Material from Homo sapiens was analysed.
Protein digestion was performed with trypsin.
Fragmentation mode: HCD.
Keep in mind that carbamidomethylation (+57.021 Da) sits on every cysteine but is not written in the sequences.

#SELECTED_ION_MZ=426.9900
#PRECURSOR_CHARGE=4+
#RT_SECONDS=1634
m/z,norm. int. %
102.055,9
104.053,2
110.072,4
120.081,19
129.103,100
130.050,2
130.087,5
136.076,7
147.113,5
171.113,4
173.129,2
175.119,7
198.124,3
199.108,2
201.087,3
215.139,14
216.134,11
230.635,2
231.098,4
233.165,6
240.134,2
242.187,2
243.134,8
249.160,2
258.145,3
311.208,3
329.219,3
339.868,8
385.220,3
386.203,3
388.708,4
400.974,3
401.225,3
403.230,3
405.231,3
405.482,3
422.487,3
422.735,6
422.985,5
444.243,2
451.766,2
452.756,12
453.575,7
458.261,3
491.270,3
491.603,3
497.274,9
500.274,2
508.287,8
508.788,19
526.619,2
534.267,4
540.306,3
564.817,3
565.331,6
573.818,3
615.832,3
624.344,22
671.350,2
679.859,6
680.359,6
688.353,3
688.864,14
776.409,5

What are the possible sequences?
SKIETEIKNKMQQK
Probability: 0.99

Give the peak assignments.
102.055 Imm-E; 104.053 Imm-M; 129.103 y1-18; 130.087 y1-17; 147.113 y1; 198.124 b2-18; 199.108 b2-17; 216.134 b2; 258.145 y2-17; 311.208 b3-18; 329.219 b3; 339.868 y8^3; 385.220 y3-18; 386.203 y3-17; 388.708 y6^2; 401.225 b7^2; 403.230 y3; 405.231 y13^4; 405.482 y13^4 iso1; 422.487 p-18^4; 422.735 p-17^4; 422.985 p-17^4 iso1; 444.243 y7-17^2; 452.756 y7^2; 458.261 b4; 497.274 y12^3; 534.267 y4; 564.817 y9-18^2; 573.818 y9^2; 615.832 y10-17^2; 624.344 y10^2; 679.859 y11-18^2; 680.359 y11-18^2 iso1; 688.353 b6; 688.864 y11^2; 776.409 y6